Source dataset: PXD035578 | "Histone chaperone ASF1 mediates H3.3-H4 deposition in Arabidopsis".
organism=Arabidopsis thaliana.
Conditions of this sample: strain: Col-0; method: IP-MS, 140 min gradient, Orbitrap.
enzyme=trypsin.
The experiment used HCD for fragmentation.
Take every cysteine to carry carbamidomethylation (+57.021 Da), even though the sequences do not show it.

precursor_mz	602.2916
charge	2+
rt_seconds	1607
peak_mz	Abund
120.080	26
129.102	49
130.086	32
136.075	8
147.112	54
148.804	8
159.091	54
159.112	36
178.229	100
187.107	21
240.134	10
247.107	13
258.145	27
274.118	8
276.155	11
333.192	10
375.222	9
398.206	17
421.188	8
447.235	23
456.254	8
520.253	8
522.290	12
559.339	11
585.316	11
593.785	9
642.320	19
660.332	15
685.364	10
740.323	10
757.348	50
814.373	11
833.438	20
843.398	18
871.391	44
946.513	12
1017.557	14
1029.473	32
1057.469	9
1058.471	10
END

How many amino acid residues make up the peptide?
A total of 11 residues.

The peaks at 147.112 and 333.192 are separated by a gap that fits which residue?
The residue matching the gap of 186.080 is tryptophan (W), residue mass 186.079.

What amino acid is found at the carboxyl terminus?
Lysine, i.e. K.

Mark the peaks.
147.112 = y1+ +K, 333.192 = y2+ +W, 447.235 = y4+ +GG, 456.254 = b4+, 642.320 = b6+ +GE, 757.348 = b7+ +N[Deamidated], 814.373 = b8+ +G, 871.391 = b9+ +G, 1057.469 = b10+ +W, 129.102 = y1-H2O+, 130.086 = y1-NH3+, 740.323 = b7-NH3+, 843.398 = a9+, 1029.473 = a10+, 159.091 = imm W, 1058.471 = b10+ 13C

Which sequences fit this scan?
RGLEGEN[Deamidated]GGWK [0.99]

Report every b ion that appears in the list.
b4, b6, b7, b8, b9 and b10.

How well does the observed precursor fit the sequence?
+0.5 ppm, based on a calculated m/z of 602.2913.